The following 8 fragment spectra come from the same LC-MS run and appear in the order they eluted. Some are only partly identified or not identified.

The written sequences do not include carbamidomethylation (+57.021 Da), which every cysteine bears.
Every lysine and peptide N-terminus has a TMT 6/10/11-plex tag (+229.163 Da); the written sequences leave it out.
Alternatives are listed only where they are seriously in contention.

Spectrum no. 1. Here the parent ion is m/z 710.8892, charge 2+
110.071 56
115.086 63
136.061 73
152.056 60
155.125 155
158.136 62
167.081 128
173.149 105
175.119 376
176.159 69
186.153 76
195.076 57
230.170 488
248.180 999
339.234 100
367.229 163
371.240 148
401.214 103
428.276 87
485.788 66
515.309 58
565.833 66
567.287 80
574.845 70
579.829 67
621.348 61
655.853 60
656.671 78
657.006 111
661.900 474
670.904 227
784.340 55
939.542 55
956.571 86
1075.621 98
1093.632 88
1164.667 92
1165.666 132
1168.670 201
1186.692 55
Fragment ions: no assignments
Possible peptides: not identified

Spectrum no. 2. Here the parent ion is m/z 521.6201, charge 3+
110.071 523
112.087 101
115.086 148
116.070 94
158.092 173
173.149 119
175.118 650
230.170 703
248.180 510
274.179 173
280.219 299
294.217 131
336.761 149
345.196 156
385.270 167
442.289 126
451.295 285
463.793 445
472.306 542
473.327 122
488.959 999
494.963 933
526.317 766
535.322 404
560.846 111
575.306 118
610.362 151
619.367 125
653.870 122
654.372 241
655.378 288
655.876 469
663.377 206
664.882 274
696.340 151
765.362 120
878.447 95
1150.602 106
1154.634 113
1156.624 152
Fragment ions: no assignments
Possible peptides: none found

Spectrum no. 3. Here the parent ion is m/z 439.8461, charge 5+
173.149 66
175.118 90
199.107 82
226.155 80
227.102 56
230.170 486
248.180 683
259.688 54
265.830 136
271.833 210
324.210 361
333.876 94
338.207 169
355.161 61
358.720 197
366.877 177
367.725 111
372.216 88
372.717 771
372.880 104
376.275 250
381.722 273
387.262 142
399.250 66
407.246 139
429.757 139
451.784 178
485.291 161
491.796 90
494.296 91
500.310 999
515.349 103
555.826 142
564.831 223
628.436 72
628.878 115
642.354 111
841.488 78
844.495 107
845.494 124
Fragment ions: no assignments
Possible peptides: no peptide assigned

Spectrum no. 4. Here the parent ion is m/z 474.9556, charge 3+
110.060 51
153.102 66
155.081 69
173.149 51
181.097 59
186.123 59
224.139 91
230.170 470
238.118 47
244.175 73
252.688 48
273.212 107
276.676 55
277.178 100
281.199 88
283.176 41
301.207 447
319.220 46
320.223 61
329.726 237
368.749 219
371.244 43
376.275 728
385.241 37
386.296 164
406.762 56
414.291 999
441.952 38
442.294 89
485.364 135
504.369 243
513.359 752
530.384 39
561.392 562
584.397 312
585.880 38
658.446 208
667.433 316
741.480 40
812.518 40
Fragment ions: no assignments
Possible peptides: no peptide assigned

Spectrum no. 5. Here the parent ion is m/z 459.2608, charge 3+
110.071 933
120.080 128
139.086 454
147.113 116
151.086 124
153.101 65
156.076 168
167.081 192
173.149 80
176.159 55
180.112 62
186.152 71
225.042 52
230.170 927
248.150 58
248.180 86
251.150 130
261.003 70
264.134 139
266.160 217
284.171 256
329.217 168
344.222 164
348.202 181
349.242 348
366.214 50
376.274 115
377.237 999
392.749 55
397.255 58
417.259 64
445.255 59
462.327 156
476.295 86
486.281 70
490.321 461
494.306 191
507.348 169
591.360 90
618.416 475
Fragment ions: no assignments
Possible peptides: no confident match

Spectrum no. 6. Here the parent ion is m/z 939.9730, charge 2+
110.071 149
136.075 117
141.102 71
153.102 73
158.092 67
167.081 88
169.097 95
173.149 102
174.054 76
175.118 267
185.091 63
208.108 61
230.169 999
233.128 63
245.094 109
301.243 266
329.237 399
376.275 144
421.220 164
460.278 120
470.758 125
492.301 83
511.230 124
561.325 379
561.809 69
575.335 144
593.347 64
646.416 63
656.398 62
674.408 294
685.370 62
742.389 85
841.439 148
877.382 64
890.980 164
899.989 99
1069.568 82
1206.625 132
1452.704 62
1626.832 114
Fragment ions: no assignments
Possible peptides: none found

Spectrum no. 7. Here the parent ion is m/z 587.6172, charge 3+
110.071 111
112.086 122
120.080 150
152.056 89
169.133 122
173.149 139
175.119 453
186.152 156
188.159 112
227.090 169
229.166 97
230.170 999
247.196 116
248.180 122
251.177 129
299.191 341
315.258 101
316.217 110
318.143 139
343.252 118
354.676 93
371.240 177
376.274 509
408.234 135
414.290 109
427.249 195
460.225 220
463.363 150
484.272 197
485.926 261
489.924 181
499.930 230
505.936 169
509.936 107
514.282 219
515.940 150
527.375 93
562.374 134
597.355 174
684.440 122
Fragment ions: no assignments
Possible peptides: no peptide assigned

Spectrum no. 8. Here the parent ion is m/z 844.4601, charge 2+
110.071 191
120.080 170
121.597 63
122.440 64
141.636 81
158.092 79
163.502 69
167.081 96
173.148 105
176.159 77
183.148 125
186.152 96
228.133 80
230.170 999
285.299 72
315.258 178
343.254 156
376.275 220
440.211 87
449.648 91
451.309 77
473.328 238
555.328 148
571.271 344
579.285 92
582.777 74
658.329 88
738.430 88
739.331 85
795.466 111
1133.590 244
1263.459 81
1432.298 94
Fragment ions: no assignments
Possible peptides: no peptide assigned

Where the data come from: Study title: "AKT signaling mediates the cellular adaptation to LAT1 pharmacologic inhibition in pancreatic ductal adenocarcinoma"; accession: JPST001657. Species sampled: Homo sapiens. The study asks how pancreatic cancer cells adapt to pharmacologic inhibition of the amino acid transporter LAT1. MIA PaCa-2 cells were treated with the LAT1 inhibitor JPH203, and a second experiment combined it with the AKT inhibitor MK-2206. Each experiment is one TMT-multiplexed set: the phosphoproteomics set was enriched by IMAC and run as several fractions, and the combination set was run as two runs. The digest was prepared with trypsin. Which instrument? Q Exactive.